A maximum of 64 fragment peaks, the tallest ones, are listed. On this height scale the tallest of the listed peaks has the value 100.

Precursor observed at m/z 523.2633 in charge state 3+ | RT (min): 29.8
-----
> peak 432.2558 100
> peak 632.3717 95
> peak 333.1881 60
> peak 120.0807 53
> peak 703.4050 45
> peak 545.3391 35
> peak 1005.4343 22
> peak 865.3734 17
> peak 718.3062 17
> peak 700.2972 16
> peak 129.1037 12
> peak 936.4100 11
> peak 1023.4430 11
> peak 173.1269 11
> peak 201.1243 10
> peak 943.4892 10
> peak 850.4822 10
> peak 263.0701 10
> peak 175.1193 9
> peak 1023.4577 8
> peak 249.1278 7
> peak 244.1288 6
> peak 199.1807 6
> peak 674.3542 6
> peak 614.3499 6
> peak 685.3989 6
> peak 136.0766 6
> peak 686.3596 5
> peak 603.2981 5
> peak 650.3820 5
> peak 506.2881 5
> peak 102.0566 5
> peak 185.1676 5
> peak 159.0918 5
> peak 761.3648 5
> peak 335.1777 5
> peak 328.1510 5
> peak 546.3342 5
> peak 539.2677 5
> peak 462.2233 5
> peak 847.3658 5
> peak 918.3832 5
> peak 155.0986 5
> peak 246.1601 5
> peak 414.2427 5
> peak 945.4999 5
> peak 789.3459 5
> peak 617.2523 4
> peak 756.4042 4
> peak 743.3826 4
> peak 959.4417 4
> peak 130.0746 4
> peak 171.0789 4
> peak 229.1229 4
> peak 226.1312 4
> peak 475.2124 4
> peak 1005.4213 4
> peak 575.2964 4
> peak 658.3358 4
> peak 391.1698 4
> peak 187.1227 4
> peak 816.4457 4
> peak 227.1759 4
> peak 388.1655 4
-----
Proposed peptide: DM[Oxidation]KPETFASLVSAR
How sure: almost certain, 99%
Other candidates: n/a
Mods: oxidation on M2
Formula: C67H110N18O23S
Calculated monoisotopic mass: 1566.7712 Da
Precursor mass error: -2.0 ppm
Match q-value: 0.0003
Precursor neutral mass: 1566.768 Da
Order not fixed by the main ion series: D1-M2, K3-E5, S12-A13
Annotation:
175.1193,y1
333.1881,y3
432.2558,y4
545.3391,y5
632.3717,y6
703.4050,y7
850.4822,y8
263.0701,b2
617.2523,b5
718.3062,b6
865.3734,b7
936.4100,b8
1023.4430,b9
414.2427,y4-H2O
685.3989,y7-H2O
700.2972,b6-H2O
847.3658,b7-H2O
959.4417,b9-CH4SO
1005.4343,b9-H2O
173.1269,internal-SL-CO
201.1243,internal-SL
328.1510,internal-PET
120.0807,imm F

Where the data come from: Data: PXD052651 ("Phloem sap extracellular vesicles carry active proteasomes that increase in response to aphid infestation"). The sample was sourced from Cucumis melo var. momordica. Enzyme used for proteolysis: trypsin. The data come from TripleTOF 5600.